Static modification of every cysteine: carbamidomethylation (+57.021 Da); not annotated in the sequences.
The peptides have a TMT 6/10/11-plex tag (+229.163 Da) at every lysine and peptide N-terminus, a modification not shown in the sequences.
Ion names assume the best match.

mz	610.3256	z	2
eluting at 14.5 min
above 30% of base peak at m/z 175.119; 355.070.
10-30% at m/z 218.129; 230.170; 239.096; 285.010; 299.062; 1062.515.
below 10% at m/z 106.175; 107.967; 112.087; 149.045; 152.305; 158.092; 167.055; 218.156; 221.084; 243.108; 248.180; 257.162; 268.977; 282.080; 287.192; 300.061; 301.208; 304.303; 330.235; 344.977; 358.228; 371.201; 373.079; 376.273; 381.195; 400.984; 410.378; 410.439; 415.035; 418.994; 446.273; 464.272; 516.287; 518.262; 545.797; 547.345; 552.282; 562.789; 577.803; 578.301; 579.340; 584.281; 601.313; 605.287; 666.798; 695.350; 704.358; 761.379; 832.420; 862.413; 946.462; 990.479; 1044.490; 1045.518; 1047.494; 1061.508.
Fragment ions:
175.119 → y1 +R
516.287 → y5
862.413 → y8 +CSV
287.192 → b1 +G
358.228 → b2 +A
518.262 → b3 +C
605.287 → b4 +S
704.358 → b5 +V
761.379 → b6 +G
832.420 → b7 +A
946.462 → b8 +N
1045.518 → b9 +V
158.092 → y1-NH3
257.162 → y2-NH3
371.201 → y3-NH3
330.235 → a2
601.313 → parent-H2O^2
243.108 → int. GAN
112.087 → Imm-R-NH3
230.170 → intact tag
Shortlist:
1. GACSVGANVR | secure
Formula: C46[13C]4H87N16[15N]O16S
Explained intensity: 27%
Stretches of unproven order: none

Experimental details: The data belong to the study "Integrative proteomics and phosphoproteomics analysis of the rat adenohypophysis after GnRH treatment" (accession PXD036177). The sample was obtained from Rattus norvegicus. Sample details: material: adenohypophysis; multiplexed conditions: negative control and GnRH (gonadorelin) treated. The proteins underwent trypsin digestion. The mass spectrometer used was Q Exactive HF, with HCD as the fragmentation method.